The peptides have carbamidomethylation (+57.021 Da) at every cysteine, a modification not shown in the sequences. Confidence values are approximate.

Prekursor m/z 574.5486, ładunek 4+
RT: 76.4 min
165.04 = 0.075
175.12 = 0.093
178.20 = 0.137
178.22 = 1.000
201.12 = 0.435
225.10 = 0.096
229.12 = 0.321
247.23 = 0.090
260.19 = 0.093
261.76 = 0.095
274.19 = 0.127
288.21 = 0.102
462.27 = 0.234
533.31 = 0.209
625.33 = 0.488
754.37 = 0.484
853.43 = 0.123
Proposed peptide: DLVK[GG]QFQNVQQVEYSSIR - 90%
Mods: a diglycine remnant of ubiquitin on K4
Theoretical neutral mass: 2294.1655 Da
Error: -0.1 ppm
Protein: E3 ubiquitin-protein ligase RNF213 (RNF213, Q63HN8)
Protein's organism: Homo sapiens
Observed mass: 2294.165 Da
Identified fragments:
- 175.12: y1
- 201.12: a2
- 229.12: b2
- 288.21: y2
- 462.27: y4
- 625.33: y5
- 754.37: y6

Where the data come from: Taxon: Homo sapiens. Conditions of this sample: strain: HEK293T; material: cells; genotype: mysterin RING finger and RZ finger mutant (H4014N/H4509A) overexpression; extract: K-ε-GG ubiquitin remnant peptide enrichment. Cleaved with trypsin. Instrument = Orbitrap Fusion Lumos; fragmentation = HCD.